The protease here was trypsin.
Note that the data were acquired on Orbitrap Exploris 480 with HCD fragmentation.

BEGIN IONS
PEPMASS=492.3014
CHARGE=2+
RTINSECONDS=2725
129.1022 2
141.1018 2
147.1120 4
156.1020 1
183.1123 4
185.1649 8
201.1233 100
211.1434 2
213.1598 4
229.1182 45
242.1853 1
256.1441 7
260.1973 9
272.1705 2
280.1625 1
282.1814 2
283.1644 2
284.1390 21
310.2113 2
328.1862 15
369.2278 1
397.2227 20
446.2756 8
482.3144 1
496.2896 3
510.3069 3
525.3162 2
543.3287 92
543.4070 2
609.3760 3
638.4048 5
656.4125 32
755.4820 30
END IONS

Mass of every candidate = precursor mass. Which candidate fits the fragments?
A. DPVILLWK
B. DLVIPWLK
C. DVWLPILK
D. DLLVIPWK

DLVIPWLK, choice B. Compare the matched b and y ions: 2 for A, 9 for B, 2 for C and 5 for D.

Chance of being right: 95%
Peaks accounted for: 129.10 is y1-18, 147.11 is y1, 185.16 is int. LV-28, 201.12 is a2, 211.14 is int. IP, 213.16 is int. LV, 229.12 is b2, 242.19 is y2-18, 256.14 is int. PW-28, 260.20 is y2, 272.17 is y4^2, 284.14 is int. PW, 310.21 is int. VIP, 328.19 is b3, 397.22 is int. IPW, 446.28 is y3, 496.29 is int. VIPW, 510.31 is int. IPWL, 525.32 is y4-18, 543.33 is y4, 656.41 is y5, 755.48 is y6